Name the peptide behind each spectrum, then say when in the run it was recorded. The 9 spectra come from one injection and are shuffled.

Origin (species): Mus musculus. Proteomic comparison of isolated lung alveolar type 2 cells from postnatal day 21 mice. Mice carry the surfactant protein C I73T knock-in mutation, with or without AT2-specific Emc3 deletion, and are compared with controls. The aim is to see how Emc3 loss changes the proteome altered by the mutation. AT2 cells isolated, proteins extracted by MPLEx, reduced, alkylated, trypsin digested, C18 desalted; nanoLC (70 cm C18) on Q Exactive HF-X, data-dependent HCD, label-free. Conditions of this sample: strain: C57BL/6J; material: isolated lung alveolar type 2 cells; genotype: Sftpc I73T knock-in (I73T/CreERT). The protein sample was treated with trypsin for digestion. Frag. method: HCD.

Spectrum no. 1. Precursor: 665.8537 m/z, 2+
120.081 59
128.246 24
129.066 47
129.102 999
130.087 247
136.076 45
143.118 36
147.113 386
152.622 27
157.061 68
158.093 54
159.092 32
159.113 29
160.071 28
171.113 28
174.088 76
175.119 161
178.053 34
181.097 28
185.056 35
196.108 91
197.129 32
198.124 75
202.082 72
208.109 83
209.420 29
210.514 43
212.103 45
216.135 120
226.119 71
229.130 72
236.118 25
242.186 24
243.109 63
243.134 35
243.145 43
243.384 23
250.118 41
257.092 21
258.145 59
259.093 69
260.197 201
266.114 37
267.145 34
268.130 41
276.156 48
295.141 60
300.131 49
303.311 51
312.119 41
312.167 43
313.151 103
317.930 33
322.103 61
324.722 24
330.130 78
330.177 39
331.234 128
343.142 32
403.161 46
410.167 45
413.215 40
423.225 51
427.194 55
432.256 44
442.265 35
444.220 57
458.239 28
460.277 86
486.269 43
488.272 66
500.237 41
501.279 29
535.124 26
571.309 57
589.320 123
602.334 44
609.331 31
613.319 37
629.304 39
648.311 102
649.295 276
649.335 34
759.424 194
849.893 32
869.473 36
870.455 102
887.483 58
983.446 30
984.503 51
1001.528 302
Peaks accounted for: 147.113 [y1 +K]; 260.197 [y2 +L]; 331.234 [y3 +A]; 460.277 [y4 +E]; 589.320 [y5 +E]; 759.424 [y7 +GI]; 887.483 [y8 +Q]; 1001.528 [y9 +N]; 202.082 [b2 +NS]; 330.177 [b3 +K]; 444.220 [b4 +N]; 629.304 [b6 +QG]; 129.102 [y1-H2O]; 130.087 [y1-NH3]; 242.186 [y2-H2O]; 442.265 [y4-H2O]; 571.309 [y5-H2O]; 869.473 [y8-H2O]; 870.455 [y8-NH3]; 984.503 [y9-NH3]; 185.056 [b2-NH3]; 312.167 [b3-H2O]; 313.151 [b3-NH3]; 427.194 [b4-NH3]; 983.446 [b9-NH3]; 174.088 [a2]; 300.131 [int NQG]; 312.119 [int EEA-H2O]; 330.130 [int EEA]; 413.215 [int NQGI]; 458.239 [int SKNQ]
Match: NSKNQGIEEALK - 99%
Recorded at 27.4 min

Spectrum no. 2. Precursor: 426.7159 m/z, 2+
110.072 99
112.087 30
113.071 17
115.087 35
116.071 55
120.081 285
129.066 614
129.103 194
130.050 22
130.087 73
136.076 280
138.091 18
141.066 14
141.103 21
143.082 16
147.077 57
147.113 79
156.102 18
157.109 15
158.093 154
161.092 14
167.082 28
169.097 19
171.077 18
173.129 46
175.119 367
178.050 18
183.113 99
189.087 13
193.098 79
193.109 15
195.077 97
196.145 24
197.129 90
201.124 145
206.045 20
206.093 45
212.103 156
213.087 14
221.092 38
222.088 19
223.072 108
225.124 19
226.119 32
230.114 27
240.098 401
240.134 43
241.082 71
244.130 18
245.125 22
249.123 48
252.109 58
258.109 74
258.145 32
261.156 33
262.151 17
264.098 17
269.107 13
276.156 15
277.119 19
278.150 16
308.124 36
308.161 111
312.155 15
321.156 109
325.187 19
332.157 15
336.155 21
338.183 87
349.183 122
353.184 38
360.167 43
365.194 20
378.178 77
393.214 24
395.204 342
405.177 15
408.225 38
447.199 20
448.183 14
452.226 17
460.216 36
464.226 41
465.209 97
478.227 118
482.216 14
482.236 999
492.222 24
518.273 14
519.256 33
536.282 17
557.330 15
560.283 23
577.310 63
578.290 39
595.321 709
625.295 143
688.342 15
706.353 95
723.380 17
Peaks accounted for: 175.119 [y1 +R]; 338.183 [y2 +Y]; 395.204 [y3 +G]; 482.236 [y4 +S]; 595.321 [y5 +L]; 723.380 [y6 +Q]; 258.109 [b2 +EQ]; 157.109 [y1-H2O]; 158.093 [y1-NH3]; 321.156 [y2-NH3]; 378.178 [y3-NH3]; 464.226 [y4-H2O]; 465.209 [y4-NH3]; 577.310 [y5-H2O]; 578.290 [y5-NH3]; 706.353 [y6-NH3]; 240.098 [b2-H2O]; 241.082 [b2-NH3]; 353.184 [b3-H2O]; 230.114 [a2]; 173.129 [int LS-CO]; 183.113 [int LS-H2O]; 193.098 [int GY-CO]; 201.124 [int LS]; 221.092 [int GY]; 240.134 [int LSG-H2O]; 258.145 [int LSG]; 308.124 [int SGY]; 112.087 [immonium R-NH3]; 136.076 [immonium Y]
Match: EQLSGYR - 99%
Recorded at 17.8 min

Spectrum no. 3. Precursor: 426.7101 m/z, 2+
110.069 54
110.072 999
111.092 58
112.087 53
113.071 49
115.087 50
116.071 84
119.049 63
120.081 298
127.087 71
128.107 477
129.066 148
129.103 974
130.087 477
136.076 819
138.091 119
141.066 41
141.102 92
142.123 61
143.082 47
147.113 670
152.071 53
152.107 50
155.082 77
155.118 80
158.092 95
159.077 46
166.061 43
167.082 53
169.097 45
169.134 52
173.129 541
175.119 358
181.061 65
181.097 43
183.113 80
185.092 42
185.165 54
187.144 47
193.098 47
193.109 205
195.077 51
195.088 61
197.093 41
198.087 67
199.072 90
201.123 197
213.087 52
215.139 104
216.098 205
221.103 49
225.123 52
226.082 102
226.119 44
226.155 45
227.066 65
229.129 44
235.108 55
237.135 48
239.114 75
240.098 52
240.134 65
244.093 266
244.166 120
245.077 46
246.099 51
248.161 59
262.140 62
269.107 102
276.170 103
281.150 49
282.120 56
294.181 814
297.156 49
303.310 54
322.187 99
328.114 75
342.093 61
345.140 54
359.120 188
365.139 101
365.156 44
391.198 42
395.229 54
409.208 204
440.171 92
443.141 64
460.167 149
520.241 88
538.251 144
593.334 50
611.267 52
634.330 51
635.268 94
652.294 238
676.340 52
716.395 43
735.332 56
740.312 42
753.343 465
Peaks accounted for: 147.113 [y1 +K]; 294.181 [y2 +F]; 409.208 [y3 +D]; 538.251 [y4 +E]; 652.294 [y5 +N]; 753.343 [y6 +T]; 201.123 [b2 +VT]; 129.103 [y1-H2O]; 130.087 [y1-NH3]; 276.170 [y2-H2O]; 391.198 [y3-H2O]; 520.241 [y4-H2O]; 635.268 [y5-NH3]; 735.332 [y6-H2O]; 183.113 [b2-H2O]; 297.156 [b3-H2O]; 173.129 [a2]; 345.140 [int TNE]; 359.120 [int NED]; 460.167 [int TNED]; 120.081 [immonium F]
Match: VTNEDFK - 99%
Recorded at 14.7 min

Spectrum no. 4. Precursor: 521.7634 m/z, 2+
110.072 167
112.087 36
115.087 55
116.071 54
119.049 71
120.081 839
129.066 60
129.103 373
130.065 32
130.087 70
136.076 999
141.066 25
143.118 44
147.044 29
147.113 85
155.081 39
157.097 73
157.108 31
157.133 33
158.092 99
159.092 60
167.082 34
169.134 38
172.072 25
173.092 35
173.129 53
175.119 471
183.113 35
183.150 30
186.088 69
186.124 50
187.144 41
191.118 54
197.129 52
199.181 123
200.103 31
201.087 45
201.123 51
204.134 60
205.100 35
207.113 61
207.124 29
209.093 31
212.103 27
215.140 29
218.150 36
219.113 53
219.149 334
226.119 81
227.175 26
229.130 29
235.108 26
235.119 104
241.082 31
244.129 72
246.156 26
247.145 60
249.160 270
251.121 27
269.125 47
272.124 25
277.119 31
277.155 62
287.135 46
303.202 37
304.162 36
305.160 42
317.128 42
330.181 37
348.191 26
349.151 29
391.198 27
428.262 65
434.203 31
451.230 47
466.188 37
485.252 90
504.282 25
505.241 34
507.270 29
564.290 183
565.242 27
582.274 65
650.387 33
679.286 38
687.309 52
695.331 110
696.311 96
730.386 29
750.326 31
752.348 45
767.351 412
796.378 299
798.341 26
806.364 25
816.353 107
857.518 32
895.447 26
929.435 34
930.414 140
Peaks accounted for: 175.119 [y1 +R]; 246.156 [y2 +A]; 507.270 [y4 +NF]; 564.290 [y5 +G]; 695.331 [y6 +M]; 796.378 [y7 +T]; 895.447 [y8 +V]; 247.145 [b2 +FV]; 348.191 [b3 +T]; 157.108 [y1-H2O]; 158.092 [y1-NH3]; 330.181 [b3-H2O]; 219.149 [a2]; 112.087 [immonium R-NH3]; 120.081 [immonium F]
Match: FVTMGNFAR - 99%
Recorded at 71.2 min

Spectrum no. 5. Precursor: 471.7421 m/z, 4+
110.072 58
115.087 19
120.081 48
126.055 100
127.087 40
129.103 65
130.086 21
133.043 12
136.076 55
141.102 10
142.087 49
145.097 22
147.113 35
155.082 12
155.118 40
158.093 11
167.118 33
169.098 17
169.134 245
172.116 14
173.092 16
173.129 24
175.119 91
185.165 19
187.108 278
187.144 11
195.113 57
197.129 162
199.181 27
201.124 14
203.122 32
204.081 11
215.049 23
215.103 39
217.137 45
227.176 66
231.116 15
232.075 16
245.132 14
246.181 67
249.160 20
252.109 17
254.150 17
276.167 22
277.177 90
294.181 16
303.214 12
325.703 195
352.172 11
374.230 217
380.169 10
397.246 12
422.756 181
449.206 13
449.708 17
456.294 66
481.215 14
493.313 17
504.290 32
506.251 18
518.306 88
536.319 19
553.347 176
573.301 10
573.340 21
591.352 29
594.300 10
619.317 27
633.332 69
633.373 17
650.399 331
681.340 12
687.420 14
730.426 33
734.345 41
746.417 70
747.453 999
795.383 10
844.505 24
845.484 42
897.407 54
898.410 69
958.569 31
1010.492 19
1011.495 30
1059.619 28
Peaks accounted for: 175.119 [y1 +R]; 303.214 [y2 +K]; 518.306 [y4 +SQ]; 633.332 [y5 +D]; 746.417 [y6 +L]; 845.484 [y7 +V]; 958.569 [y8 +L]; 1059.619 [y9 +T]; 215.103 [b2 +DV]; 158.093 [y1-NH3]; 187.108 [a2]; 110.072 [immonium H]; 133.043 [immonium C(cam)]
Match: DVAC[+57.0215]GANHTLVLDSQKR - 99%
Likely co-fragmented peptide: ATVMLYDDSNKR/3 at m/z 471.57, with 173.092 [b2]; 504.290 [y4]; 619.317 [y5]; 734.345 [y6]; 897.407 [y7]; 1010.492 [y8]
Recorded at 37.1 min

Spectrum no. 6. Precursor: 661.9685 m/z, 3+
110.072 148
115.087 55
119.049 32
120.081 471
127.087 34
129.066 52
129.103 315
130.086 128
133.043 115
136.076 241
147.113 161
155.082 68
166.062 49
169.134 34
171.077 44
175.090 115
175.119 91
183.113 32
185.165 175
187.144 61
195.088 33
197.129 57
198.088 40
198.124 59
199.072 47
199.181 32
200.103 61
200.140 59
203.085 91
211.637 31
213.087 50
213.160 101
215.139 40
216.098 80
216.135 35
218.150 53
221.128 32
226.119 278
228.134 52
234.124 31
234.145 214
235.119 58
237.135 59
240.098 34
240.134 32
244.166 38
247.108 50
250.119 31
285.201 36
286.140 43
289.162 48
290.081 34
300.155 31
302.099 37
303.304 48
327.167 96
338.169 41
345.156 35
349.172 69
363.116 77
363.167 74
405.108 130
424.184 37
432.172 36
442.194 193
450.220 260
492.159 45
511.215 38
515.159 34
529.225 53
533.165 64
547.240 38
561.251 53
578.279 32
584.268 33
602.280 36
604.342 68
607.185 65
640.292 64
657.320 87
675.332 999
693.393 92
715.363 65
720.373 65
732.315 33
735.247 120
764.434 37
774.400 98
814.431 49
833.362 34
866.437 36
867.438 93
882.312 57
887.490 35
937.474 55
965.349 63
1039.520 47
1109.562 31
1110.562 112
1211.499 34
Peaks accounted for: 147.113 [y1 +K]; 234.145 [y2 +S]; 349.172 [y3 +D]; 175.090 [y3^2]; 450.220 [y4 +T]; 578.279 [y5 +Q]; 675.332 [y6 +P]; 338.169 [y6^2]; 774.400 [y7 +V]; 887.490 [y8 +L]; 203.085 [b2 +MA]; 363.116 [b3 +C[+57.0215]]; 492.159 [b4 +E]; 607.185 [b5 +D]; 735.247 [b6 +Q]; 882.312 [b7 +F]; 129.103 [y1-H2O]; 130.086 [y1-NH3]; 216.135 [y2-H2O]; 561.251 [y5-NH3]; 657.320 [y6-H2O]; 965.349 [b8-H2O]; 327.167 [int PQT]; 345.156 [int FTN-H2O]; 363.167 [int FTN]; 405.108 [int C[+57.0215]ED]; 432.172 [int QTDS]; 442.194 [int PQTD]; 529.225 [int PQTDS]; 533.165 [int C[+57.0215]EDQ]; 120.081 [immonium F]; 133.043 [immonium C(cam)]
Match: MAC[+57.0215]EDQFTNLVPQTDSK - 99%
Recorded at 85.3 min

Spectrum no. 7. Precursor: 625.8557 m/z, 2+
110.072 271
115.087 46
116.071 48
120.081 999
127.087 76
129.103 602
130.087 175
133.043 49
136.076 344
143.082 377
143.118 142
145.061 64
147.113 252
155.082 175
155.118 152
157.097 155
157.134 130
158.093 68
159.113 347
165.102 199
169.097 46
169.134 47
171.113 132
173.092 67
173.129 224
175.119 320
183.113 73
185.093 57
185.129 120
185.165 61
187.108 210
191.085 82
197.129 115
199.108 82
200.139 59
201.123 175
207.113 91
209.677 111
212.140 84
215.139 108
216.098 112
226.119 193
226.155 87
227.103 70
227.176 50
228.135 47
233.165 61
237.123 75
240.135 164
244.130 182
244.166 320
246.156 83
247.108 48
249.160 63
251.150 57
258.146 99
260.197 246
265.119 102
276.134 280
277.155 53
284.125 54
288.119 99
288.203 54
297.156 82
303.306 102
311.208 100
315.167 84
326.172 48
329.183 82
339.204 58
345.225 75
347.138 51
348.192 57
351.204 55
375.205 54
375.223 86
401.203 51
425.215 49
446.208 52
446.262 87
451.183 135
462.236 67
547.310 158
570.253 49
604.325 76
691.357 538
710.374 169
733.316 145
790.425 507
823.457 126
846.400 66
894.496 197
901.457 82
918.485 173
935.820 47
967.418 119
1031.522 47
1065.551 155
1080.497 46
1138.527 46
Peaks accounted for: 147.113 [y1 +K]; 260.197 [y2 +L]; 375.223 [y3 +D]; 446.262 [y4 +A]; 547.310 [y5 +T]; 710.374 [y6 +Y]; 823.457 [y7 +L]; 894.496 [y8 +A]; 157.097 [b2 +VG]; 244.130 [b3 +S]; 130.087 [y1-NH3]; 226.119 [b3-H2O]; 339.204 [b4-H2O]; 129.103 [a2]; 240.135 [int GSI-H2O]; 258.146 [int GSI]; 288.119 [int TAD]; 329.183 [int GSIA]; 348.192 [int ALY]; 401.203 [int TADL]; 451.183 [int YTAD]; 136.076 [immonium Y]
Match: VGSIALYTADLK - 99%
Likely co-fragmented peptide: SVFQVSQMVAR/2 at m/z 626.33, with 175.119 [y1]; 187.108 [b2]; 246.156 [y2]; 345.225 [y3]; 462.236 [b4]; 604.325 [y5]; 691.357 [y6]; 790.425 [y7]; 918.485 [y8]; 1065.551 [y9]
Recorded at 90.0 min

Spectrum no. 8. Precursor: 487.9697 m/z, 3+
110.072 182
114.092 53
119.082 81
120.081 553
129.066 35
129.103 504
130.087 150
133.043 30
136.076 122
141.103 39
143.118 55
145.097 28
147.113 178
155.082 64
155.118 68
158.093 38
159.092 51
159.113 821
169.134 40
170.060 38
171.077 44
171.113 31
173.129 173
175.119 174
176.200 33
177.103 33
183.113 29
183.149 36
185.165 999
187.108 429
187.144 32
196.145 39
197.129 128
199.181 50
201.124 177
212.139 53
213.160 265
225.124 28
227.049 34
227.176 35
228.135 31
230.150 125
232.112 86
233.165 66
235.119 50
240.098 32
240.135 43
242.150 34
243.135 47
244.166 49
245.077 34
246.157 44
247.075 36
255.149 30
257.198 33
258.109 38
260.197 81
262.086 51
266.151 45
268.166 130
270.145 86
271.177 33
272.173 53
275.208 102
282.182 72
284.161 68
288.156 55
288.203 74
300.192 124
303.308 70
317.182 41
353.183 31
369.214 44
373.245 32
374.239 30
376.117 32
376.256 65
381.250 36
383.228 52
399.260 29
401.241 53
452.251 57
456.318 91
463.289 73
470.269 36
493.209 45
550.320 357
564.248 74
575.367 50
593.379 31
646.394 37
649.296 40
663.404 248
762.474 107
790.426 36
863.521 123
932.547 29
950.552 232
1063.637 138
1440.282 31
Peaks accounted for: 147.113 [y1 +K]; 275.208 [y2 +K]; 376.256 [y3 +T]; 463.289 [y4 +S]; 550.320 [y5 +S]; 663.404 [y6 +I]; 762.474 [y7 +V]; 863.521 [y8 +T]; 950.552 [y9 +S]; 1063.637 [y10 +L]; 213.160 [b2 +LV]; 300.192 [b3 +S]; 399.260 [b4 +V]; 129.103 [y1-H2O]; 130.087 [y1-NH3]; 257.198 [y2-H2O]; 932.547 [y9-H2O]; 282.182 [b3-H2O]; 381.250 [b4-H2O]; 185.165 [a2]; 270.145 [int STV-H2O]; 288.156 [int STV]; 317.182 [int STK]; 401.241 [int VLST]
Match: LVSVLSTVISSTKK - 99%
Recorded at 101.6 min

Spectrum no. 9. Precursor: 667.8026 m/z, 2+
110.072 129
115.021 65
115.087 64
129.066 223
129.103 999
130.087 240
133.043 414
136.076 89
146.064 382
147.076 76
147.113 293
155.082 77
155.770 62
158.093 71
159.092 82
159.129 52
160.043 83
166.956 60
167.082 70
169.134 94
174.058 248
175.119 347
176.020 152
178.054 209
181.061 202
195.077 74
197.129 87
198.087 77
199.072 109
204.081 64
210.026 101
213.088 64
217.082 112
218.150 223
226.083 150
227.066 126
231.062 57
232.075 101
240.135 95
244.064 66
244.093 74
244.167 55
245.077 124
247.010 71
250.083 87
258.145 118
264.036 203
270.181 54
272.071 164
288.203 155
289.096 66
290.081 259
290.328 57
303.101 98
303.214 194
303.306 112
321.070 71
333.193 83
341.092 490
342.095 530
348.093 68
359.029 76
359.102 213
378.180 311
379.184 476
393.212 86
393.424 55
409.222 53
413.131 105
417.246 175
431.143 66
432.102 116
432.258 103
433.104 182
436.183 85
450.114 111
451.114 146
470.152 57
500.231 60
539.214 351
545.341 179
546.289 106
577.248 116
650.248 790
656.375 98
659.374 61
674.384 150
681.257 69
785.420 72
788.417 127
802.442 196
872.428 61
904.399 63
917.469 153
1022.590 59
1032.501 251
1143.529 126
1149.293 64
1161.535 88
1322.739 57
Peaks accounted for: 147.113 [y1 +K]; 303.214 [y2 +R]; 432.258 [y3 +E]; 545.341 [y4 +L]; 674.384 [y5 +E]; 802.442 [y6 +Q]; 917.469 [y7 +D]; 1032.501 [y8 +D]; 1161.535 [y9 +E]; 174.058 [b1 +[+42.0106]-M]; 303.101 [b2 +E]; 129.103 [y1-H2O]; 130.087 [y1-NH3]; 656.375 [y5-H2O]; 785.420 [y6-NH3]; 393.212 [y6-NH3^2]; 1143.529 [y9-H2O]; 146.064 [a1]
Match: [+42.0106]-MEDDQELERK - 99%
Recorded at 35.5 min